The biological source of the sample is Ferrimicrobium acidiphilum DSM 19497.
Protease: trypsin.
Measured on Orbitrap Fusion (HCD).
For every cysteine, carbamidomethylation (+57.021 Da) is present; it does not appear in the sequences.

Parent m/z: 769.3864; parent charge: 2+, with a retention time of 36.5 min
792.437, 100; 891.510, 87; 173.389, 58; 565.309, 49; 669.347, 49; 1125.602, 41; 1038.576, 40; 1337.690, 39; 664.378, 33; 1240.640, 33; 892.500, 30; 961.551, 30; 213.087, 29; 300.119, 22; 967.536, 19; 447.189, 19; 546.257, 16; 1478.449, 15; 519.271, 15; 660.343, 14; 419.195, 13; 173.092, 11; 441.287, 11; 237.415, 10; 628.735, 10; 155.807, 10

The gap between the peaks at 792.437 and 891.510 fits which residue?
Gap of 99.073 observed, consistent with residue mass 99.068 for valine (V).

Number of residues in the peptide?
Length: 13 residues.

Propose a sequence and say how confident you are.
EAPDSFVQVYLNR
Confidence in the match: 99%

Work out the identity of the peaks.
y6 (792.437) | y7 (891.510) | y4 (565.309) | y11^2 (669.347) | y9 (1125.602) | y8 (1038.576) | y11 (1337.690) | y5 (664.378) | y10 (1240.640) | internal PD (213.087) | internal PDS (300.119) | internal PDSF (447.189) | internal PDSFV (546.257) | y11-H2O^2 (660.343) | a2 (173.092)